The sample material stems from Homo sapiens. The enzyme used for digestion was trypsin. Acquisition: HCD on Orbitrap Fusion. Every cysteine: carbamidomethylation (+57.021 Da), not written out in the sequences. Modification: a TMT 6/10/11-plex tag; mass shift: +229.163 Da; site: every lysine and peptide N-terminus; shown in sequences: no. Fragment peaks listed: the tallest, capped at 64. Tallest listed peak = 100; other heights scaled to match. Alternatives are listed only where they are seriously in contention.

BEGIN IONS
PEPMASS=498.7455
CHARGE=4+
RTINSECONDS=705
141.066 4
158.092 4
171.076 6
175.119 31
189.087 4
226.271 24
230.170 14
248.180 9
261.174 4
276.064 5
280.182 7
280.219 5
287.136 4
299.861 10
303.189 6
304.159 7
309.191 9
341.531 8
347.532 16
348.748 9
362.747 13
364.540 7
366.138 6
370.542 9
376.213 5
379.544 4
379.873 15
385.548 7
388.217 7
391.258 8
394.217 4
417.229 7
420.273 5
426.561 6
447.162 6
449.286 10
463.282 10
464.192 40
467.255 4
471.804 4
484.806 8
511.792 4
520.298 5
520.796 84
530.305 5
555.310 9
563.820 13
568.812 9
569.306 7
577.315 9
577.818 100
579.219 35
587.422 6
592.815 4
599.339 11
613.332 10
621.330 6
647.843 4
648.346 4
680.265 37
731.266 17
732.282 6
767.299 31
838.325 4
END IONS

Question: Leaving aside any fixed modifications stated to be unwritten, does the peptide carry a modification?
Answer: No, none to report.

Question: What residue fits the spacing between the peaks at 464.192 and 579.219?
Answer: Observed 115.027, residue mass 115.027, matched to aspartate (D).

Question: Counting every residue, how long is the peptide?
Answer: 14 residues long.

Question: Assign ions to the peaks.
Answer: 577.818 = b7++ | 520.796 = b6++ | 464.192 = y3 | 680.265 = y5 | 579.219 = y4 | 767.299 = y6 | 175.119 = y1 | 347.532 = b6+++ | 230.170 = tag ion | 362.747 = b2++ | 613.332 = b8++ | 463.282 = b5++ | 309.191 = b5+++ | 568.812 = b7-H2O++ | 391.258 = b3++ | 304.159 = y2 | 569.306 = b7-NH3++ | 385.548 = b7+++ | 280.182 = b4+++ | 447.162 = y3-NH3 | 587.422 = b1 | 171.076 = int(ST-H2O) | 276.064 = int(DC) | 158.092 = y1-NH3 | 511.792 = b6-H2O++ | 189.087 = int(ST) | 287.136 = y2-NH3 | 261.174 = b3+++ | 648.346 = b9-NH3++ | 838.325 = y7 | 647.843 = b9-H2O++

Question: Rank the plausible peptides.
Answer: KHGGSDNASTDCER
Match probability: 0.99

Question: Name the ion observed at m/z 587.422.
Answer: m/z 587.422 is labelled b1, which refers to the first residue (K), charge 1+.

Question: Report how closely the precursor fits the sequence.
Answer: Calculated m/z: 498.7456; error: -0.2 ppm.

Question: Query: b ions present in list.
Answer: b1, b2, b3, b4, b5, b6, b7 and b8.